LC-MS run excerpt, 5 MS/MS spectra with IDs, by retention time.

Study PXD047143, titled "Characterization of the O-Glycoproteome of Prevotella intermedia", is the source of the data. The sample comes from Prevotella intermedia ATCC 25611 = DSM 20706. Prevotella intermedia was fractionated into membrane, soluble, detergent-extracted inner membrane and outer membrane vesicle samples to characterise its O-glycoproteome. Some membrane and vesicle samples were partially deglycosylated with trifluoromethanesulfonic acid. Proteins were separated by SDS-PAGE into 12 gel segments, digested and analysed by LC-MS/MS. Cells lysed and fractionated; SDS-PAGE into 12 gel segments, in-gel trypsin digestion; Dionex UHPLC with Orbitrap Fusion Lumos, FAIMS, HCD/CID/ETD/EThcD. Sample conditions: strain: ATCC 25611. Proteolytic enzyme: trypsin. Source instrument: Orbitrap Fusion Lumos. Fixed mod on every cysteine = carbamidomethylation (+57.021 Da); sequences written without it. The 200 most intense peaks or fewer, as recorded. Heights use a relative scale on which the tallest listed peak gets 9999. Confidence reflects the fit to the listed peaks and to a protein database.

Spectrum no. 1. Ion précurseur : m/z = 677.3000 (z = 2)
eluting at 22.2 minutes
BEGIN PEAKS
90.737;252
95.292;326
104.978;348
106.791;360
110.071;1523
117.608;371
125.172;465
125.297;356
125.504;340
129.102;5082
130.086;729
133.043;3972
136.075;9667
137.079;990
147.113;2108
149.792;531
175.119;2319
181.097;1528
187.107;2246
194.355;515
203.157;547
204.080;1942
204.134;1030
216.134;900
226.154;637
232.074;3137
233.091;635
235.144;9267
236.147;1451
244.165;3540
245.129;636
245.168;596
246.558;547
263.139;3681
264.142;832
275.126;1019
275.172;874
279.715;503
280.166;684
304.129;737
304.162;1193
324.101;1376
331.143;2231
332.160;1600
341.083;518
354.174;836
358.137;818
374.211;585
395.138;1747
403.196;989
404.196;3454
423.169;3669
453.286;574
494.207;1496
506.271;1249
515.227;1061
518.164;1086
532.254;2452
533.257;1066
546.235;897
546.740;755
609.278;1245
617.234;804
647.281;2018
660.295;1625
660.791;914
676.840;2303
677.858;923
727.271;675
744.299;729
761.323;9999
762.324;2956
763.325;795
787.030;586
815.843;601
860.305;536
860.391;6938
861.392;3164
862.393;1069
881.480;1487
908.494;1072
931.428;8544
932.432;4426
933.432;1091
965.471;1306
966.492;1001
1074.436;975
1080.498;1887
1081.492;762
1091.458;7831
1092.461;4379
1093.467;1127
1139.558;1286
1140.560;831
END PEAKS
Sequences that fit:
1. VYCAVNDQCPK - 0.99
Fragment ions:
* 761.323 = y(6)
* 136.075 = Imm-Y
* 235.144 = a(2)
* 931.428 = y(8)
* 1091.458 = y(9)
* 860.391 = y(7)
* 129.102 = y(1)-18
* 932.432 = y(8) isotope
* 1092.461 = y(9) isotope
* 133.043 = Imm-C(cam)
* 263.139 = b(2)
* 423.169 = b(3)
* 244.165 = y(2)
* 404.196 = y(3)
* 861.392 = y(7) isotope
* 232.074 = int. CA
* 762.324 = y(6) isotope
* 532.254 = y(4)
* 331.143 = int. CAV
* 147.113 = y(1)
* 647.281 = y(5)
* 204.080 = int. CA-28
* 395.138 = int. YCA
* 494.207 = b(4)
* 236.147 = a(2) isotope
* 324.101 = int. YC
* 1093.467 = y(9) 2nd isotope
* 933.432 = y(8) 2nd isotope
* 518.164 = int. NDQC
* 862.393 = y(7) 2nd isotope
* 533.257 = y(4) isotope
* 515.227 = y(4)-17
* 137.079 = Imm-Y isotope
* 1074.436 = y(9)-17
* 546.235 = y(9)^2+
* 264.142 = b(2) isotope
* 358.137 = int. NDQ
* 763.325 = y(6) 2nd isotope
* 546.740 = y(9)^2+ isotope
* 130.086 = y(1)-17
* 744.299 = y(6)-17
* 226.154 = y(2)-18
* 245.129 = b(2)-18
* 245.168 = y(2) isotope

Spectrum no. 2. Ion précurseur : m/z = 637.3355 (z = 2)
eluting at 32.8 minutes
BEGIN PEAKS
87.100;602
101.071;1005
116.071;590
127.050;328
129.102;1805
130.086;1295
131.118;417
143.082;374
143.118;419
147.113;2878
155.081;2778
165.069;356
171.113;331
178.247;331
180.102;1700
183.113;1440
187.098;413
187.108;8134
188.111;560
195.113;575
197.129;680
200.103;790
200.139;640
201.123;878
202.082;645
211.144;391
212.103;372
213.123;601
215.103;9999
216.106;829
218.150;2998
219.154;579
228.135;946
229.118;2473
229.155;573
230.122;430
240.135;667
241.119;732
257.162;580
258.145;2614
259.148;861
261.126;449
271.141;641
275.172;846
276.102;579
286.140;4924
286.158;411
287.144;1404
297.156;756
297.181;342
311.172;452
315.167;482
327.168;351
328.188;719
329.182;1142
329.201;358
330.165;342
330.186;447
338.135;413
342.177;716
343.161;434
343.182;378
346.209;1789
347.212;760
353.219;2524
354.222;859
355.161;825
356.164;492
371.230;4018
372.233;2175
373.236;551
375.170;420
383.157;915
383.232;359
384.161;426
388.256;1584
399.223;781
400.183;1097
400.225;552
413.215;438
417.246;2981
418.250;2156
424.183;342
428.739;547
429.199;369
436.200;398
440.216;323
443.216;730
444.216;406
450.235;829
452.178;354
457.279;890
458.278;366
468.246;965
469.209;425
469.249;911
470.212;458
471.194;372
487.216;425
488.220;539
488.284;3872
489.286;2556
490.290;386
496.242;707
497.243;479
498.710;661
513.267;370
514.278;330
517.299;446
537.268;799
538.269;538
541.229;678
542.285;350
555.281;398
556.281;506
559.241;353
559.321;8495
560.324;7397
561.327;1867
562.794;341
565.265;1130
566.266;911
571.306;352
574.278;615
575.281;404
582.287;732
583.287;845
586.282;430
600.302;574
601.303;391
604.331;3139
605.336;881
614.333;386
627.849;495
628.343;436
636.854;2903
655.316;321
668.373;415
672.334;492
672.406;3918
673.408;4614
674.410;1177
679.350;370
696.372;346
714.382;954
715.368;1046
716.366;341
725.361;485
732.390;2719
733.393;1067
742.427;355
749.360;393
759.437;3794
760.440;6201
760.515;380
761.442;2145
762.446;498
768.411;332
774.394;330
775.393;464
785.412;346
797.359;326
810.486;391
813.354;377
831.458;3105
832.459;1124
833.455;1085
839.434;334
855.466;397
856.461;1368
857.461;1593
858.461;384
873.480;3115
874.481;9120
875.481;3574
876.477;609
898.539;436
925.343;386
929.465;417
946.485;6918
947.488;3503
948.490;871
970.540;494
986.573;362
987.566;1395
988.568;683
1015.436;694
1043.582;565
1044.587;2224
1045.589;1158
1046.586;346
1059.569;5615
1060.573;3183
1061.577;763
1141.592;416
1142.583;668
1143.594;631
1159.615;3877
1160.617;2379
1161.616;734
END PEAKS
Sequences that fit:
1. AE[Methyl]IDVQSELQK - 0.90
Fragment ions:
* 215.103 = b(2)
* 187.108 = a(2)
* 946.485 = y(8)
* 1059.569 = y(9)
* 371.230 = y(3)-17
* 947.488 = y(8) isotope
* 1060.573 = y(9) isotope
* 604.331 = y(5)
* 831.458 = y(7)
* 147.113 = y(1)
* 732.390 = y(6)
* 258.145 = y(2)-17
* 372.233 = y(3)-17 isotope
* 129.102 = y(1)-18
* 388.256 = y(3)
* 130.086 = y(1)-17
* 832.459 = y(7) isotope
* 833.455 = y(7) 2nd isotope
* 733.393 = y(6) isotope
* 715.368 = y(6)-17
* 101.071 = Imm-Q
* 714.382 = y(6)-18
* 605.336 = y(5) isotope
* 948.490 = y(8) 2nd isotope
* 259.148 = y(2)-17 isotope
* 275.172 = y(2)
* 216.106 = b(2) isotope
* 1061.577 = y(9) 2nd isotope
* 297.156 = int. VQS-18
* 443.216 = b(4)
* 328.188 = b(3)
* 257.162 = y(2)-18
* 188.111 = a(2) isotope
* 373.236 = y(3)-17 2nd isotope
* 315.167 = int. VQS
* 517.299 = y(4)
* 343.161 = int. DVQ
* 929.465 = y(8)-17
* 444.216 = b(4) isotope
* 542.285 = b(5)
* 330.165 = int. SEL
* 716.366 = y(6)-17 isotope

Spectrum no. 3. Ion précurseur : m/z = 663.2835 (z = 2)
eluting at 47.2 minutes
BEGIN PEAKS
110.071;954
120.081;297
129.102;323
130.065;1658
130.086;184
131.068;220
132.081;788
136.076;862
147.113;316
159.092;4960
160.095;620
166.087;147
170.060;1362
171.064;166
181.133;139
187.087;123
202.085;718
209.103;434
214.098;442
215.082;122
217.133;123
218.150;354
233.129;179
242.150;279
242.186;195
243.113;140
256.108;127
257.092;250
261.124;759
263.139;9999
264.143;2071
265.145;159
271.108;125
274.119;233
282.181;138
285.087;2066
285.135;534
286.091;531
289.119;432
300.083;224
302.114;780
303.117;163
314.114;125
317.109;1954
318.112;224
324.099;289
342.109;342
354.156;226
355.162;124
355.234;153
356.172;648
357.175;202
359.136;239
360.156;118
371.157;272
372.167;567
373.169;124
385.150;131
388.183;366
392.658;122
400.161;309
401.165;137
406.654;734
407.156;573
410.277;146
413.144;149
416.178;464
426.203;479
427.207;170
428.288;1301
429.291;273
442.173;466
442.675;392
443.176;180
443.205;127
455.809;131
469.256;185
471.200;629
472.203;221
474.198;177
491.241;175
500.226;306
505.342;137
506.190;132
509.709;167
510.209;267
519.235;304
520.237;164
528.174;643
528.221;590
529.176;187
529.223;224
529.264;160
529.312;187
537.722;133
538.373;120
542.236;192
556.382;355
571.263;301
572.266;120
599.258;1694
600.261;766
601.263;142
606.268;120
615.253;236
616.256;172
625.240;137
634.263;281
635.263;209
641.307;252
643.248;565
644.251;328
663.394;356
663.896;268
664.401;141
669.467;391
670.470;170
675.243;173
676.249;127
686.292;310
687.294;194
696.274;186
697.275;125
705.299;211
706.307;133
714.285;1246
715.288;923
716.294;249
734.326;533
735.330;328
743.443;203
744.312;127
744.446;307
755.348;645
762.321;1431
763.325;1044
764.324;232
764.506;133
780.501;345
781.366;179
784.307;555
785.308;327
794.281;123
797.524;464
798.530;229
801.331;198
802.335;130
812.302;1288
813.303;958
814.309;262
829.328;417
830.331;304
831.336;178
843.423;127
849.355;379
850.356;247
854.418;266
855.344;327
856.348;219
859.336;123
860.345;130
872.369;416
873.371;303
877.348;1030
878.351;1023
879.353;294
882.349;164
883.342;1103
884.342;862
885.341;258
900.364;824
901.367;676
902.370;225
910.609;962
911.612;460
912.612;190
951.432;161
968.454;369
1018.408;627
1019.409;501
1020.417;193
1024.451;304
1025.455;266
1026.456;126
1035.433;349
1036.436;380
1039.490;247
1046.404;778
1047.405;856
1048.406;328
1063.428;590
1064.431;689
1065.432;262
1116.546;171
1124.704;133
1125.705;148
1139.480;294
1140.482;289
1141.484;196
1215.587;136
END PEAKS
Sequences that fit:
1. WDGADFHAYPF - 0.99
Fragment ions:
* 263.139 = y(2)
* 159.092 = Imm-W
* 264.143 = y(2) isotope
* 110.071 = Imm-H
* 136.076 = Imm-Y
* 900.364 = b(8)
* 302.114 = b(2)
* 1064.431 = b(9) isotope
* 901.367 = b(8) isotope
* 356.172 = int. FHA
* 471.200 = int. ADFH
* 160.095 = Imm-W isotope
* 1063.428 = b(9)
* 372.167 = int. HAY
* 426.203 = y(3)
* 829.328 = b(7)
* 872.369 = a(8)
* 1036.436 = a(9) isotope
* 1035.433 = a(9)
* 400.161 = int. DFH
* 830.331 = b(7) isotope
* 519.235 = int. FHAY
* 1024.451 = y(9)
* 873.371 = a(8) isotope
* 120.081 = Imm-F
* 1139.480 = y(10)
* 1140.482 = y(10) isotope
* 1025.455 = y(9) isotope
* 1065.432 = b(9) 2nd isotope
* 359.136 = b(3)
* 274.119 = a(2)
* 902.370 = b(8) 2nd isotope
* 472.203 = int. ADFH isotope
* 357.175 = int. FHA isotope
* 801.331 = a(7)
* 1141.484 = y(10) 2nd isotope
* 781.366 = y(6)
* 831.336 = b(7) 2nd isotope
* 427.207 = y(3) isotope
* 882.349 = b(8)-18
* 520.237 = int. FHAY isotope
* 303.117 = b(2) isotope
* 265.145 = y(2) 2nd isotope
* 166.087 = y(1)
* 401.165 = int. DFH isotope
* 802.335 = a(7) isotope
* 1026.456 = y(9) 2nd isotope
* 373.169 = int. HAY isotope

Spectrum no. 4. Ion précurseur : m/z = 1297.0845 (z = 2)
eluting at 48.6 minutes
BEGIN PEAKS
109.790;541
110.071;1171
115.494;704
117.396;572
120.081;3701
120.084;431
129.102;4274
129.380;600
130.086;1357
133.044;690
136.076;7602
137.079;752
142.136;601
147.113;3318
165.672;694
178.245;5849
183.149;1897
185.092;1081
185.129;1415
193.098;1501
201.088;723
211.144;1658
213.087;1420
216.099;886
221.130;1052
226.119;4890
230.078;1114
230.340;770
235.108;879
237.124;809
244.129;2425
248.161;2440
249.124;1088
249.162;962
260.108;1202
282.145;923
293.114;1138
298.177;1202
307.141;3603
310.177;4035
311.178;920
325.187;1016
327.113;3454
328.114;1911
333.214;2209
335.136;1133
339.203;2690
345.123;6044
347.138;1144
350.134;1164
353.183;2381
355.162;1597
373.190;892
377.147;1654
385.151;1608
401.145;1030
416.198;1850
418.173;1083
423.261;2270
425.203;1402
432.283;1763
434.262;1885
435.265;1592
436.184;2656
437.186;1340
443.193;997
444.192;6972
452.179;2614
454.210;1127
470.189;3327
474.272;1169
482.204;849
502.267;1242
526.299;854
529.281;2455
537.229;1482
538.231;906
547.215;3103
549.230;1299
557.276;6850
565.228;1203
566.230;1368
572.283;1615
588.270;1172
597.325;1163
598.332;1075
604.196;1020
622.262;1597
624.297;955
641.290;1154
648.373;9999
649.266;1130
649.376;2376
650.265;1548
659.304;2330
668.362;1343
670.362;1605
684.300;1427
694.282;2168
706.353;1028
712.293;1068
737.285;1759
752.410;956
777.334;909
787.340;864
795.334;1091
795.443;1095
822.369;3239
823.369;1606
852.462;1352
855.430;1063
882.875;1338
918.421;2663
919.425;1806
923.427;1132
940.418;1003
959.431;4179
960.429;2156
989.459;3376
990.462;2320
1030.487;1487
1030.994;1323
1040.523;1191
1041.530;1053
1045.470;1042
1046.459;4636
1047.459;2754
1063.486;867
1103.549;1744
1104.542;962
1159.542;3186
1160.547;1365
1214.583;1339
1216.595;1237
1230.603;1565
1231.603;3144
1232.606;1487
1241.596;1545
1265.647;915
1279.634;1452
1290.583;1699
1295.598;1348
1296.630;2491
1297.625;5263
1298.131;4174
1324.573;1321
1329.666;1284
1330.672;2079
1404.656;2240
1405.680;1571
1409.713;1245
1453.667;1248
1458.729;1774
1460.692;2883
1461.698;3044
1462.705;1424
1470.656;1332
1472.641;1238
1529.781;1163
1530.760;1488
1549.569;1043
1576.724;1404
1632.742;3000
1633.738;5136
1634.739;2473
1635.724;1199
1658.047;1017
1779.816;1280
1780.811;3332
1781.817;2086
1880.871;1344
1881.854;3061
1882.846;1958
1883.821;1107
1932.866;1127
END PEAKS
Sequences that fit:
1. PSCVLICEDDYSNGMGFPQIYK - 0.90
Fragment ions:
* 648.373 = y(5)
* 136.076 = Imm-Y
* 444.192 = b(4)
* 557.276 = b(5)
* 345.123 = b(3)
* 129.102 = y(1)-18
* 959.431 = b(8)
* 310.177 = y(2)
* 120.081 = Imm-F
* 327.113 = b(3)-18
* 147.113 = y(1)
* 339.203 = int. PQI
* 529.281 = a(5)
* 649.376 = y(5) isotope
* 423.261 = y(3)
* 1404.656 = y(12)
* 960.429 = b(8) isotope
* 416.198 = a(4)
* 670.362 = b(6)
* 1241.596 = y(11)
* 130.086 = y(1)-17
* 852.462 = y(7)
* 502.267 = int. PQIY
* 1040.523 = y(9)
* 347.138 = int. SCV
* 795.443 = y(6)
* 185.092 = b(2)
* 1041.530 = y(9) isotope
* 311.178 = y(2) isotope
* 373.190 = int. CVL
* 137.079 = Imm-Y isotope
* 133.044 = Imm-C(cam)

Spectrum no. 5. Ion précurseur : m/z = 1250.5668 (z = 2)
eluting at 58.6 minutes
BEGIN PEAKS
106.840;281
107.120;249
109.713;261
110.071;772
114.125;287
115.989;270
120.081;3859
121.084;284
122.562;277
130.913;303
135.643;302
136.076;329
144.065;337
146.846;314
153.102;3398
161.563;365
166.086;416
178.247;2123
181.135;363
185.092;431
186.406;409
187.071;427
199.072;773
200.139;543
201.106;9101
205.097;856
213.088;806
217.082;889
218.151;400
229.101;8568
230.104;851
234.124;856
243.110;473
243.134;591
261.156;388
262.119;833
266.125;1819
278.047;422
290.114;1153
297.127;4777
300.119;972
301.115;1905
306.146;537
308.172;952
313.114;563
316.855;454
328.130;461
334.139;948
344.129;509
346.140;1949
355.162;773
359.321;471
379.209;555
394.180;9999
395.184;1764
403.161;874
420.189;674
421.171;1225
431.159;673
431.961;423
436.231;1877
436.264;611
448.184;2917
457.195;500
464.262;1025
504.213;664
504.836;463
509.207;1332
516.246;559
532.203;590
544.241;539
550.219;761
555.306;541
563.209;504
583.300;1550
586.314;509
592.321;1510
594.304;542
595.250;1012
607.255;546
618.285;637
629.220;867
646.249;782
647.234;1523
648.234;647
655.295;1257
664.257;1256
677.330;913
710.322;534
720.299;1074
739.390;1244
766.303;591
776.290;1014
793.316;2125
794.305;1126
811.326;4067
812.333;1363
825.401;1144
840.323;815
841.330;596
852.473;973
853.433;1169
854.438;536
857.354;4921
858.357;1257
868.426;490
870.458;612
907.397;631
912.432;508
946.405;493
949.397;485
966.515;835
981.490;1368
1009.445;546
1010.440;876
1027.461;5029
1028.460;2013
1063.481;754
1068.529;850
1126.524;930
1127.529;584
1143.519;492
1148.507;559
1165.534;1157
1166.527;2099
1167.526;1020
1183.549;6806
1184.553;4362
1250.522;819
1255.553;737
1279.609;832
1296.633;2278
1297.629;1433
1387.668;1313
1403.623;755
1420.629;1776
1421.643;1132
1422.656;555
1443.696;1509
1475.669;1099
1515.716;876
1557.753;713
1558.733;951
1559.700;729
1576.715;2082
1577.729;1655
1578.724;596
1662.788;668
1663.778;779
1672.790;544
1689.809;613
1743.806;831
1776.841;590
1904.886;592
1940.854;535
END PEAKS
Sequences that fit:
1. DTFGENFIGVGIHQFNQSDPMF - 0.99
Fragment ions:
* 394.180 = y(3)
* 297.127 = y(2)
* 811.326 = b(7)
* 120.081 = Imm-F
* 448.184 = int. FGEN
* 793.316 = b(7)-18
* 1576.715 = y(14)
* 346.140 = b(3)-18
* 301.115 = int. GEN
* 436.231 = int. GIHQ
* 1420.629 = y(12)
* 395.184 = y(3) isotope
* 1577.729 = y(14) isotope
* 647.234 = b(6)-17
* 812.333 = b(7) isotope
* 509.207 = y(4)
* 1387.668 = b(13)
* 664.257 = b(6)
* 421.171 = b(4)
* 1421.643 = y(12) isotope
* 794.305 = b(7)-17
* 300.119 = int. SDP
* 308.172 = int. GIH
* 1558.733 = y(14)-18
* 334.139 = int. FGE
* 217.082 = b(2)
* 1515.716 = b(14)
* 403.161 = b(4)-18
* 646.249 = b(6)-18
* 1663.778 = b(15) isotope
* 199.072 = b(2)-18
* 110.071 = Imm-H
* 550.219 = b(5)
* 1403.623 = y(12)-17
* 1063.481 = b(10)-17
* 1559.700 = y(14)-17
* 431.159 = int. SDPM
* 1662.788 = b(15)
* 648.234 = b(6)-17 isotope
* 907.397 = b(8)-17
* 1689.809 = y(15)
* 1578.724 = y(14) 2nd isotope
* 1904.886 = b(17)
* 532.203 = b(5)-18
* 1776.841 = b(16)
* 379.209 = int. IHQ
* 1422.656 = y(12) 2nd isotope
* 1672.790 = y(15)-17
* 306.146 = int. TFG
* 344.129 = int. DPM
* 166.086 = y(1)
* 121.084 = Imm-F isotope